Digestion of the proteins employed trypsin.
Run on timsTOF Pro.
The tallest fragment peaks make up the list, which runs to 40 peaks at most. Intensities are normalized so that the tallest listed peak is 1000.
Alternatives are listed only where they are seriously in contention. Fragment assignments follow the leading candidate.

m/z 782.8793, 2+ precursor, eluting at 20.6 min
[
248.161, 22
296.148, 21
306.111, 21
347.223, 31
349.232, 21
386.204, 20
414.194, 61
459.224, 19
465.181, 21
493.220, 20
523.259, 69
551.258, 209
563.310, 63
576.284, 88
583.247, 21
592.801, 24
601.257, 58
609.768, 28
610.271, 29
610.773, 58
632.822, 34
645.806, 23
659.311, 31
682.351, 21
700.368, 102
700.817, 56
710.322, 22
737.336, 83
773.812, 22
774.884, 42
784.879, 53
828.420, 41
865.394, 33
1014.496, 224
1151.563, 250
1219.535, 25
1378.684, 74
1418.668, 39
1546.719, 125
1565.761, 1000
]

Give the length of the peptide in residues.
13 residues in total.

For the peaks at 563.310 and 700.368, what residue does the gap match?
The match is histidine (H): gap 137.058, residue mass 137.059.

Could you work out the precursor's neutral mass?
(m/z − 1.00728) × 2 = 1563.744 Da.

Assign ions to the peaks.
y2 +TK (248.161), y3 +V (347.223), y5 +TD (563.310), y6 +H (700.368), y7 +Q (828.420), y8 +W (1014.496), y9 +H (1151.563), y9^2 (576.284), y10^2 +I (632.822), y11 +N (1378.684), b4 (414.194), b5 +H (551.258), b6 +W (737.336), b7 +Q (865.394), b10^2 +HTD (609.768), b11^2 +V (659.311), b12 +T (1418.668), y6-H2O (682.351), b8-NH3^2 (493.220), b10-NH3^2 (601.257), b12-H2O^2 (700.817), a4 (386.204), a5 (523.259), b10^2 13C (610.271)

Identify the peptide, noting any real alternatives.
ADNIHWQHTDVTK, probability 0.99

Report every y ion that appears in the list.
y2, y3, y5, y6, y7, y8, y9, y10 and y11.

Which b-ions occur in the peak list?
b4, b5, b6, b7, b10, b11 and b12.

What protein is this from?
Multifunctional fusion protein (cysC, A0A0H3C9Q7), residues 437 to 449.